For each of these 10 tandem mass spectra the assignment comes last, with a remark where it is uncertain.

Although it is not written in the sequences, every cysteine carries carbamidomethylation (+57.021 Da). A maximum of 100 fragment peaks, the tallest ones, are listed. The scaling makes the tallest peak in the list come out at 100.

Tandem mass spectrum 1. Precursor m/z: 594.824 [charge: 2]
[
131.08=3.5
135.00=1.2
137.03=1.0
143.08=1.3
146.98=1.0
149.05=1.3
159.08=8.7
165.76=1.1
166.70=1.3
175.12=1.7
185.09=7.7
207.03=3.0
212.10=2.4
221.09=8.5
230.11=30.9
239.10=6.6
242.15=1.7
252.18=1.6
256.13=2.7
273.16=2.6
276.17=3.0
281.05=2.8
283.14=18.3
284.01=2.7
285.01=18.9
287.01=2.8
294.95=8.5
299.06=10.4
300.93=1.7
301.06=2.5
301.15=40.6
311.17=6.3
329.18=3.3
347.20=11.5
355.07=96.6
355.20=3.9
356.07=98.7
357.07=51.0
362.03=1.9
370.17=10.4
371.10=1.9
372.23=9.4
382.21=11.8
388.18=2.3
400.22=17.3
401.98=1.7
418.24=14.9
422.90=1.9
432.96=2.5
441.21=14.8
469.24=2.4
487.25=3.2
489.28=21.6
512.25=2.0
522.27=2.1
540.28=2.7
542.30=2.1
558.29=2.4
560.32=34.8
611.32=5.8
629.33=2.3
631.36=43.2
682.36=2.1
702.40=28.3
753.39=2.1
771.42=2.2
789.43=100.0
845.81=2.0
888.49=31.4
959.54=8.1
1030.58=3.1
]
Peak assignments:
ion	m/z
y1+ +R	175.12
y2+ +T	276.17
y3+ +A	347.20
y4+ +A	418.24
y5+ +A	489.28
y6+ +A	560.32
y7+ +A	631.36
y8+ +A	702.40
y9+ +S	789.43
y10+ +V	888.49
y11+ +A	959.54
y12+ +A	1030.58
b2+ +SA	159.08
b3+ +A	230.11
b4+ +A	301.15
b5+ +V	400.22
b6+ +S	487.25
b7+ +A	558.29
b8+ +A	629.33
y6-H2O+	542.30
y9-H2O+	771.42
b3-H2O+	212.10
b4-H2O+	283.14
b5-H2O+	382.21
b6-H2O+	469.24
b7-H2O+	540.28
b8-H2O+	611.32
b9-H2O+	682.36
b10-H2O+	753.39
a2+	131.08
a4+	273.16
a5+	372.23
internal-AA	143.08
internal-AAV	242.15
internal-AAVS	329.18
Shortlist: {"SAAAVSAAAAAATR": "confident"}
Protein: Carnosine N-methyltransferase (CARNMT1, Q8N4J0); Location: 39-52; Species: Homo sapiens; Residues whose order the peaks leave open: S1-A2

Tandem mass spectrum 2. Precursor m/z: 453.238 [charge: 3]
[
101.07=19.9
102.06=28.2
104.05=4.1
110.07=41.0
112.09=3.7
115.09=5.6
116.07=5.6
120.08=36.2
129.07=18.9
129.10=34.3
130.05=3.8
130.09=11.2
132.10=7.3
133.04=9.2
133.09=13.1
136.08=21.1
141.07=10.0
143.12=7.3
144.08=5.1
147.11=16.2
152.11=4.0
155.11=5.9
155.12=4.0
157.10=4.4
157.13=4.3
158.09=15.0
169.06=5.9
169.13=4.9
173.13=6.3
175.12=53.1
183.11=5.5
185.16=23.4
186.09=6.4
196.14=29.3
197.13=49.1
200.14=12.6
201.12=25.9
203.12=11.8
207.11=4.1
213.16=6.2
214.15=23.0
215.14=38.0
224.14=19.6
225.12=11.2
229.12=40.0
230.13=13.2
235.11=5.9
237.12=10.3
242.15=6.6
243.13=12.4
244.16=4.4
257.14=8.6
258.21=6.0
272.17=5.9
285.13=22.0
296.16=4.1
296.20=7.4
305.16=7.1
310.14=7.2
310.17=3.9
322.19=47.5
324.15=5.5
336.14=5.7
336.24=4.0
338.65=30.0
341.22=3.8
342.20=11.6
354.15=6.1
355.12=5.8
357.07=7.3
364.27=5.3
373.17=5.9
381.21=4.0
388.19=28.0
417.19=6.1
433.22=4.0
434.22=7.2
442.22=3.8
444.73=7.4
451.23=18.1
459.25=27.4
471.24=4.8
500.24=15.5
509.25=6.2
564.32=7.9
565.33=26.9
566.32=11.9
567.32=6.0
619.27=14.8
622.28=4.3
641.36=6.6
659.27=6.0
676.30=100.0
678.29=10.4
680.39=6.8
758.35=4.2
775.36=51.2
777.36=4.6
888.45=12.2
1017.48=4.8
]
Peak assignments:
ion	m/z
y1+ +R	175.12
y2+ +F	322.19
y3+ +H	459.25
y3++	230.13
y4+ +C	619.27
y4++	310.14
y5+ +G	676.30
y5++	338.65
y6+ +V	775.36
y6++	388.19
y7+ +I	888.45
y7++	444.73
y8+ +E	1017.48
y8++	509.25
b2+ +QL	242.15
b3+ +V	341.22
y1-NH3+	158.09
y2-NH3+	305.16
y3-NH3+	442.22
y5-NH3+	659.27
y6-NH3+	758.35
y8-H2O++	500.24
b2-H2O+	224.14
b2-NH3+	225.12
b5-H2O+	565.33
b5-NH3+	566.32
a1+	101.07
a2+	214.15
internal-VG-CO	129.10
internal-VG	157.10
internal-LV-CO	185.16
internal-VE-CO	201.12
internal-LV	213.16
internal-EI-CO	215.14
internal-VE	229.12
internal-EI	243.13
internal-HF-CO	257.14
internal-HF	285.13
internal-LVE	342.20
internal-GCH	355.12
imm E	102.06
imm H	110.07
imm R-NH3	112.09
imm F	120.08
imm C(cam)	133.04
Shortlist: {"QLVEIVGCHFR": "confident"}
Protein: Histone deacetylase complex subunit SAP30 (SAP30, O75446); Location: 177-187; Species: Homo sapiens; Residues whose order the peaks leave open: Q1-L2

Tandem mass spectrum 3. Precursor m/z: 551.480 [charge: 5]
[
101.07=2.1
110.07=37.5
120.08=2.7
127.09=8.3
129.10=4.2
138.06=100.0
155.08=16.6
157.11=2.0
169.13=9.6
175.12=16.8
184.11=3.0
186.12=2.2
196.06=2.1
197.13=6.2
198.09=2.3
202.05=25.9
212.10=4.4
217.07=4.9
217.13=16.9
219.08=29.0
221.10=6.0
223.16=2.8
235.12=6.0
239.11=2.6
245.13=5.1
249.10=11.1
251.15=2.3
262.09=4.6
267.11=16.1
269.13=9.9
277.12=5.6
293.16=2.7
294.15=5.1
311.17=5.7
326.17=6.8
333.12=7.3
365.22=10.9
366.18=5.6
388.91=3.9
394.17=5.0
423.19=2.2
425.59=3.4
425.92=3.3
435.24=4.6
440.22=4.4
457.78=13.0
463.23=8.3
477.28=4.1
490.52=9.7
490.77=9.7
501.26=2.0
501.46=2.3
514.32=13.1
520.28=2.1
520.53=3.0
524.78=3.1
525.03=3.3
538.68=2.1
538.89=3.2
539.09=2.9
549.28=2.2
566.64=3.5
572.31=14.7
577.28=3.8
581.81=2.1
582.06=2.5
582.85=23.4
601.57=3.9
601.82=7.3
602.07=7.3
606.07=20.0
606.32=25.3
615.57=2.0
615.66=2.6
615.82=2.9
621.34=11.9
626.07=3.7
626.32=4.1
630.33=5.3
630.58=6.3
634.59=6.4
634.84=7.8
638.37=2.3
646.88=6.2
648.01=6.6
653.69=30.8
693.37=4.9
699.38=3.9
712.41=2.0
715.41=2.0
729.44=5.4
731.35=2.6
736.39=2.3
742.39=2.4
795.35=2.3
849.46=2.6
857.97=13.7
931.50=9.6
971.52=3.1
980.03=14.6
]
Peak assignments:
ion	m/z
y1+ +R	175.12
y6+	729.44
y6++	365.22
y8++ +GK	457.78
y9++ +I	514.32
y10++ +H	582.85
y10+++	388.91
y11++ +Q	646.88
y12++ +H	715.41
y12+++	477.28
y16++	857.97
y16+++	572.31
y17++ +F	931.50
y17+++	621.34
y18++ +P	980.03
y18+++	653.69
y19+++ +H	699.38
y20+++ +E	742.39
b2+ +AM[+15.9949]	219.08
b3+ +N	333.12
b7+	795.35
y1-H2O+	157.11
y6-NH3+	712.41
y11-NH3++	638.37
y16-NH3++	849.46
y18-NH3++	971.52
b2-CH4SO+	155.08
b3-CH4SO+	269.13
b4-CH4SO+	366.18
b7-CH4SO+	731.35
prec-CH4SO^5	538.68
internal-NPV	311.17
internal-PVE	326.17
internal-NPVE	440.22
internal-PVEH	463.23
imm Q	101.07
imm H	110.07
imm F	120.08
prec-CH4SO^5 13C	538.89
prec-CH4SO^5 13C2	539.09
Shortlist: {"AM[+15.9949]NPVEHPFGGGNHQHIGKPSTIRR": "probable"}
Protein: Large ribosomal subunit protein uL2 (RPL8, P62917); Location: 203-227; Species: Homo sapiens; Residues whose order the peaks leave open: A1-M2, P4-V5, G10-N13, G18-K19, P20-R24

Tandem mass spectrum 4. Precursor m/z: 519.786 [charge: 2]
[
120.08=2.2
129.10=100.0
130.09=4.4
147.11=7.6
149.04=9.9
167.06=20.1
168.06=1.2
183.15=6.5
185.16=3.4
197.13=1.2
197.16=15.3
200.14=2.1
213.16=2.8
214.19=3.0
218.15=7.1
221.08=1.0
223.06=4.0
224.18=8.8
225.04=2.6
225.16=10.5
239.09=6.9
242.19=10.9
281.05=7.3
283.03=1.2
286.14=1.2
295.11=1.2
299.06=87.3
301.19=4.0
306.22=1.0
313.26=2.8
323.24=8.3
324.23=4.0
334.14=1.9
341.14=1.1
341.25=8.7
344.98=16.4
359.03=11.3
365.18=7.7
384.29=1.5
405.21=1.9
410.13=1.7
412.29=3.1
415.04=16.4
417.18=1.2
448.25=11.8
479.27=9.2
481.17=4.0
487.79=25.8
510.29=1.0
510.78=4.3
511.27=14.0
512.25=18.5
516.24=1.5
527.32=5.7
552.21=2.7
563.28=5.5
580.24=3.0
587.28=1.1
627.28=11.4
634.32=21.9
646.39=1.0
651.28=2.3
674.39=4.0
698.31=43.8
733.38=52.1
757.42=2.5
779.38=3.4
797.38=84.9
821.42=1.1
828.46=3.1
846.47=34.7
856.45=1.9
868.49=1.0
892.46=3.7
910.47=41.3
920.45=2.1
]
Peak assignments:
ion	m/z
y1+ +K	147.11
y2+ +A	218.15
y3+ +M[+15.9949]	365.18
y4+ +F	512.25
y5+ +D	627.28
y6+ +A	698.31
y7+ +V	797.38
y8+ +L	910.47
b2+ +KL	242.19
b3+ +V	341.25
b4+ +A	412.29
b5+ +D	527.32
b6+ +F	674.39
b7+ +M[+15.9949]	821.42
b8+ +A	892.46
y1-H2O+	129.10
y1-NH3+	130.09
y2-H2O+	200.14
y3-CH4SO+	301.19
y4-CH4SO+	448.25
y5-CH4SO+	563.28
y6-CH4SO+	634.32
y6-NH3++	341.14
y7-CH4SO+	733.38
y8-CH4SO+	846.47
b2-H2O+	224.18
b2-NH3+	225.16
b3-H2O+	323.24
b3-NH3+	324.23
b5-NH3+	510.29
b7-CH4SO+	757.42
b8-CH4SO+	828.46
a2+	214.19
a3+	313.26
a6+	646.39
prec-CH4SO++	487.79
prec-H2O++	510.78
prec-NH3++	511.27
internal-VAD	286.14
internal-ADF	334.14
internal-DFM[+15.9949]	410.13
internal-ADFM[+15.9949]	481.17
imm F	120.08
Shortlist: {"KLVADFM[+15.9949]AK": "confident"}
Residues whose order the peaks leave open: none

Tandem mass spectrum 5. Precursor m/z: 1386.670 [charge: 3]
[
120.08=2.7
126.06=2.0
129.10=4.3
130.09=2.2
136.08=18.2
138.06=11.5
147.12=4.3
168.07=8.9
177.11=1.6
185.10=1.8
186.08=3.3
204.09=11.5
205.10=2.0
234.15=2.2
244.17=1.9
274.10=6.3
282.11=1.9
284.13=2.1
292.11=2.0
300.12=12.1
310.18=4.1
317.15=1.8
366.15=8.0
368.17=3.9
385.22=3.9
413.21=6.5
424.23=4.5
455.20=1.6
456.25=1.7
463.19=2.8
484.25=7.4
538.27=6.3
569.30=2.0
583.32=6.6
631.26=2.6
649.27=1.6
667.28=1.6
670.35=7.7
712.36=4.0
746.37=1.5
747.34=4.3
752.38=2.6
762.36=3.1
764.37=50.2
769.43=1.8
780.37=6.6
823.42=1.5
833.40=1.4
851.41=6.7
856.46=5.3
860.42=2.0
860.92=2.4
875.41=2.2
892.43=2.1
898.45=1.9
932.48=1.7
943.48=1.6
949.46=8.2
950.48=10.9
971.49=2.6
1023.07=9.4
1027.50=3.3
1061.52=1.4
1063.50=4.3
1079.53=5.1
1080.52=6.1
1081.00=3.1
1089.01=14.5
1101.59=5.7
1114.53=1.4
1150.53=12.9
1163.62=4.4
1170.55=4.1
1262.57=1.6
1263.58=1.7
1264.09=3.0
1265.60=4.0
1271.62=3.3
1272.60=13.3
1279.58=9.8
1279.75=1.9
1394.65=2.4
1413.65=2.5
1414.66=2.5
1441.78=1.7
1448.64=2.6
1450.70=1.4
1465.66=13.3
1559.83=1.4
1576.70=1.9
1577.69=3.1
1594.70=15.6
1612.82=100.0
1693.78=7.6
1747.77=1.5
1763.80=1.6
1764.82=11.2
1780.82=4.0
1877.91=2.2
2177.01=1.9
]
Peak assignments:
ion	m/z
y1+ +K	147.12
y2+ +Y	310.18
y3+ +N	424.23
y4+ +N	538.27
y6+ +PE	764.37
y7+ +Q	892.43
y8+ +G	949.46
y9+ +N	1063.50
y10+ +S	1150.53
y11+ +E	1279.58
y12+ +W	1465.66
y13+ +E	1594.70
y14+ +V	1693.78
y15+ +A	1764.82
y16+ +I	1877.91
y19+ +PSD	2177.01
y19++	1089.01
y20++ +Y	1170.55
y22++ +GF	1272.60
y1-H2O+	129.10
y1-NH3+	130.09
y6-NH3+	747.34
y12-NH3+	1448.64
y13-H2O+	1576.70
y13-NH3+	1577.69
y22-H2O++	1263.58
y22-NH3++	1264.09
b5-NH3+	569.30
internal-PSD-H2O	282.11
internal-PSD	300.12
internal-GFY	368.17
internal-PSDI	413.21
internal-PENN	455.20
internal-YPSD	463.19
internal-PSDIA	484.25
internal-PSDIAV	583.32
imm F	120.08
imm Y	136.08
Shortlist: {"ELTKNQVSLTCLVKGFYPSDIAVEWESNGQPENNYK": "probable"}
Residues whose order the peaks leave open: E1-K14, G15-F16, P18-D20, P31-E32

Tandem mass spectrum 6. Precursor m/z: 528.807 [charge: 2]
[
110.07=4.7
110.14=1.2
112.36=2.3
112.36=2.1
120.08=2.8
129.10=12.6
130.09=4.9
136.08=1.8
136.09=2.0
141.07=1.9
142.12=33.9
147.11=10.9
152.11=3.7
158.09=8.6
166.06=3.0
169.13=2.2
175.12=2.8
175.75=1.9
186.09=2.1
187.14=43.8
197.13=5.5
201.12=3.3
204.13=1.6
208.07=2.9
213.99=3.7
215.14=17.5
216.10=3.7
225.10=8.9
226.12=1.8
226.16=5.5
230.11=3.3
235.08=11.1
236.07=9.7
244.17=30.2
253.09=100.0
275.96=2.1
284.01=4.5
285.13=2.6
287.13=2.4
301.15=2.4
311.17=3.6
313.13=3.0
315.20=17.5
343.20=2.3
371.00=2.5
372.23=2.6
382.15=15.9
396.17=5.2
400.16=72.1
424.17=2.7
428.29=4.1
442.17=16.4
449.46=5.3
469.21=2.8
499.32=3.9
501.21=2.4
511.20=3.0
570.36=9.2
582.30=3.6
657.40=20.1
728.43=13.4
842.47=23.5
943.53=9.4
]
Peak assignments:
ion	m/z
y1+ +K	147.11
y2+ +P	244.17
y3+ +A	315.20
y4+ +I	428.29
y5+ +A	499.32
y6+ +A	570.36
y7+ +S	657.40
y8+ +A	728.43
y9+ +N	842.47
y10+ +T	943.53
b2+ +IT	215.14
y1-H2O+	129.10
y1-NH3+	130.09
y2-H2O+	226.16
b2-H2O+	197.13
b3-H2O+	311.17
a2+	187.14
internal-ASA	230.11
internal-TNA	287.13
internal-ASAA	301.15
internal-SAAI	343.20
Shortlist: {"ITNASAAIAPK": "confident"}
Protein: Cytochrome P450 4F12 (CYP4F12, Q9HCS2); Location: 110-120; Species: Homo sapiens; Residues whose order the peaks leave open: none

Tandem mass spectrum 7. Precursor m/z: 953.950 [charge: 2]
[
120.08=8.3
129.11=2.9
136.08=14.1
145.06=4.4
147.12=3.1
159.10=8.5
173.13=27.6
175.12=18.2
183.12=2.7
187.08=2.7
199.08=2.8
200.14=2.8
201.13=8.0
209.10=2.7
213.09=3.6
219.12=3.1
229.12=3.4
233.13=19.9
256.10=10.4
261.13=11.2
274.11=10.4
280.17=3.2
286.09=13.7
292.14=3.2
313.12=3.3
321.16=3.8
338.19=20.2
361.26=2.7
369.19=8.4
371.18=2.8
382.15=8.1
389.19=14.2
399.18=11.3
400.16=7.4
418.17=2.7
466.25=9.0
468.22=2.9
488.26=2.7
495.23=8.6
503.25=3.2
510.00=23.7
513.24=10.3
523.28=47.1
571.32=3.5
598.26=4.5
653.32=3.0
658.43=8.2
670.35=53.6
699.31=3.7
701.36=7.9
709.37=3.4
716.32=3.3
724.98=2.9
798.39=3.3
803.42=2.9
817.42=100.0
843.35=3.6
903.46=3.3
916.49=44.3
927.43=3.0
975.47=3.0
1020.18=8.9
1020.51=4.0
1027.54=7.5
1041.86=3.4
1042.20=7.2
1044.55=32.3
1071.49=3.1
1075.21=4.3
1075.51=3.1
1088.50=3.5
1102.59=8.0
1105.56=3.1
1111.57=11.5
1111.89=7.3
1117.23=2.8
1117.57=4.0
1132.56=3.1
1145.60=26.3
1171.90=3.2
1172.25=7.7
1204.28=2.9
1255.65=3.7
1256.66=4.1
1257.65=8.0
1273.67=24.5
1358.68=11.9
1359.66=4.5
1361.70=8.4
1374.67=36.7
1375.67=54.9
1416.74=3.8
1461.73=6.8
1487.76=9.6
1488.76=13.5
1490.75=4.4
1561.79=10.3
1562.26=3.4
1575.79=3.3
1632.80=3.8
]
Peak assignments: -
Shortlist: {"SEGSLCQTQVFFGQYR": "possible", "SGTYKETEFM[+15.9949]VKEGER": "unlikely"}
The fragments do not clearly separate these candidates.

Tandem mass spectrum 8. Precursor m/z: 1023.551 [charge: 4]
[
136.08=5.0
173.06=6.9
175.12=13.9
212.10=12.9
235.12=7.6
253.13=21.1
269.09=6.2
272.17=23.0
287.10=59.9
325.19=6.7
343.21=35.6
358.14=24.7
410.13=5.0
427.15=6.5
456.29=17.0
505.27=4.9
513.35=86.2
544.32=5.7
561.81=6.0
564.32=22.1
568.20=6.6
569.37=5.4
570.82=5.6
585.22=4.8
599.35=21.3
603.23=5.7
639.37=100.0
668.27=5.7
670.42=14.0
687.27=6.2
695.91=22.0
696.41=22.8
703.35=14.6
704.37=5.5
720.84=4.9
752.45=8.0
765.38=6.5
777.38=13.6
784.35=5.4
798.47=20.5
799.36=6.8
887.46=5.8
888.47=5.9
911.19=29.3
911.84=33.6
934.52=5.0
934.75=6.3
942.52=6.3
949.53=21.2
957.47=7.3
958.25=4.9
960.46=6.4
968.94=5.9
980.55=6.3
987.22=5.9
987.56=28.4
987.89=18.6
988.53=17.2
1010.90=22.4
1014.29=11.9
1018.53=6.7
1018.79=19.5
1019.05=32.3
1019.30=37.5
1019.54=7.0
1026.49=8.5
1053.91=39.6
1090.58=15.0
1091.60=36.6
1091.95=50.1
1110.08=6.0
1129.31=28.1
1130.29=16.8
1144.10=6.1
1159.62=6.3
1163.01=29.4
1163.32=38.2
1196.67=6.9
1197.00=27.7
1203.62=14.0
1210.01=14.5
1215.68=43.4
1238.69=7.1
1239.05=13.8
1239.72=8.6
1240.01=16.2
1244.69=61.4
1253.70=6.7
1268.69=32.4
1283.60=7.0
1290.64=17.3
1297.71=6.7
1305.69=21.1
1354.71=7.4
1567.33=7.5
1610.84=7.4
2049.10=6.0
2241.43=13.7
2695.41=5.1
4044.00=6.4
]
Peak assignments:
ion	m/z
y23+++	911.84
y25+++ +LD	987.89
b2+ +DG	173.06
b3+ +N	287.10
b4+ +A	358.14
b7+ +SGT	603.23
b3-H2O+	269.09
b5-H2O+	427.15
b7-H2O+	585.22
b9-H2O+	799.36
prec-H2O++++	1019.05
prec-NH3++++	1019.30
imm Y	136.08
Shortlist: {"DGNASGTTLLEALDCILPPTRPTDKPLRLPLQDVYKI": "possible"}

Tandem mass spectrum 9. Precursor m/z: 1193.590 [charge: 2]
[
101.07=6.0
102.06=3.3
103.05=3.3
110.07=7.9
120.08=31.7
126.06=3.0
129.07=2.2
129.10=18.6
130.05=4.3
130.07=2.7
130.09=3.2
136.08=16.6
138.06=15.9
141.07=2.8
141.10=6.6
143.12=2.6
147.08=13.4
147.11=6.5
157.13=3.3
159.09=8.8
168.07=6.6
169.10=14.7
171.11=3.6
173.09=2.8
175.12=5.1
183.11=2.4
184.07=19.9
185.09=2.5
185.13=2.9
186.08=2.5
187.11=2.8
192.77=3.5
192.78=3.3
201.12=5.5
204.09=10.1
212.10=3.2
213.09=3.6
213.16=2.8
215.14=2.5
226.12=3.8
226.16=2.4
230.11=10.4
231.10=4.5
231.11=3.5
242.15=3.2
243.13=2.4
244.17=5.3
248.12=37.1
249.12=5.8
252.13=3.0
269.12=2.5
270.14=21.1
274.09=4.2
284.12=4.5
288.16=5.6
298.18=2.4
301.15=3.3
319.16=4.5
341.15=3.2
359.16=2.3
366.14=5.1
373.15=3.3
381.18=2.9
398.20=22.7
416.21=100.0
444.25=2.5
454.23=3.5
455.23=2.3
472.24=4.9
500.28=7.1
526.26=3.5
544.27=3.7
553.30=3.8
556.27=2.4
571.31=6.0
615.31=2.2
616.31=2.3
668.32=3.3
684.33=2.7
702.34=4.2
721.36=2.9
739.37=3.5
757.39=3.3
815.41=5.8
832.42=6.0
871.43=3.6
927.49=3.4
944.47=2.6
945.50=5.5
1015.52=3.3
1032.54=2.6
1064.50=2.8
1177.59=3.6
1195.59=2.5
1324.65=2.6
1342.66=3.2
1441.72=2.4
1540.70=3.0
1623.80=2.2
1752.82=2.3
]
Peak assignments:
ion	m/z
y1+ +Q	147.08
y2+ +T	248.12
y3+ +A	319.16
y4+ +P	416.21
y5+ +Q	544.27
y7+ +GT	702.34
y9+ +EL	944.47
b2+ +AG	129.07
b3+ +T	230.11
b4+ +E	359.16
b5+ +L	472.24
b6+ +V	571.31
b8+ +NF	832.42
b9+ +L	945.50
b10+ +S	1032.54
b11+ +Y	1195.59
b12+ +F	1342.66
b13+ +V	1441.72
y1-NH3+	130.05
y2-NH3+	231.10
y3-H2O+	301.15
y4-H2O+	398.20
y5-H2O+	526.26
y7-H2O+	684.33
b3-H2O+	212.10
b4-H2O+	341.15
b5-H2O+	454.23
b6-H2O+	553.30
b7-NH3+	668.32
b9-H2O+	927.49
b10-NH3+	1015.52
b11-H2O+	1177.59
b12-H2O+	1324.65
a2+	101.07
a5+	444.25
internal-PA-CO	141.10
internal-LG-CO	143.12
internal-PA	169.10
internal-LG	171.11
internal-AT	173.09
internal-LS-H2O	183.11
internal-LS	201.12
internal-LV	213.16
internal-EL-CO	215.14
internal-QP	226.12
internal-EL	243.13
internal-PAT-H2O	252.13
internal-PAT	270.14
imm E	102.06
imm F	120.08
imm Y	136.08
Shortlist: {"AGTELVNFLSYFVELGTQPATQ at M+1": "probable"}
Protein: Apolipoprotein A-II (APOA2, P02652); Location: 79-100; Species: Homo sapiens; Residues whose order the peaks leave open: A1-G2, N7-F8, E14-L15, G16-T17

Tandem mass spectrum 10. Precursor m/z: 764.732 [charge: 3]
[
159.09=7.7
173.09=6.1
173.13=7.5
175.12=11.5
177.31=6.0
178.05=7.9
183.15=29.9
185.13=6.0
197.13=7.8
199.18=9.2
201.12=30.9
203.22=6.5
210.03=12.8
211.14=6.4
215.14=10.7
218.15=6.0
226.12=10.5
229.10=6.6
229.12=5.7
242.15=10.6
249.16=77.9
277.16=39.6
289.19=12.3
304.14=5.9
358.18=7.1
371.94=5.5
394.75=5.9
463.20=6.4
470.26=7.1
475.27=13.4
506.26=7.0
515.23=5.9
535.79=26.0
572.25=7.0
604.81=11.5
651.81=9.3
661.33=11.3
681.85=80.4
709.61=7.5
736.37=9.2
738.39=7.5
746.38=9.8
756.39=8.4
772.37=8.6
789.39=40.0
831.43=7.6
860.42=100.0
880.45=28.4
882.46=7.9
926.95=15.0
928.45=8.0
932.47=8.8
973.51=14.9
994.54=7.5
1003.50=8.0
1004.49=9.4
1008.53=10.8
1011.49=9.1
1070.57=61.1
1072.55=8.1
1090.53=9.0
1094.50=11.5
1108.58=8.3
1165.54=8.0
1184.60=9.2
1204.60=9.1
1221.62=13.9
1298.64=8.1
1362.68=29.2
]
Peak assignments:
ion	m/z
y2+ +AK	218.15
y3+ +A	289.19
y4+ +W	475.27
y6+ +AD	661.33
y7+ +Q	789.39
y8+ +A	860.42
y9+ +L	973.51
y10+ +P	1070.57
y10++	535.79
y11+ +N	1184.60
y12+ +N	1298.64
b2+ +LY	277.16
b7+	880.45
b10+ +INN	1221.62
y2-NH3+	201.12
b10-NH3+	1204.60
a2+	249.16
internal-PL-CO	183.15
internal-LA	185.13
internal-PL	211.14
internal-YVDK	506.26
imm W	159.09
Shortlist: {"LYVDKNFINNPLAQADWAAK at M+1": "probable"}
Protein: Myosin-9 (MYH9, P35579); Location: 10-29; Species: Homo sapiens; Residues whose order the peaks leave open: L1-Y2, V3-F7, A15-D16, A19-K20

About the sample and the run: Organism(s): Homo sapiens. Precursor fragmentation: HCD.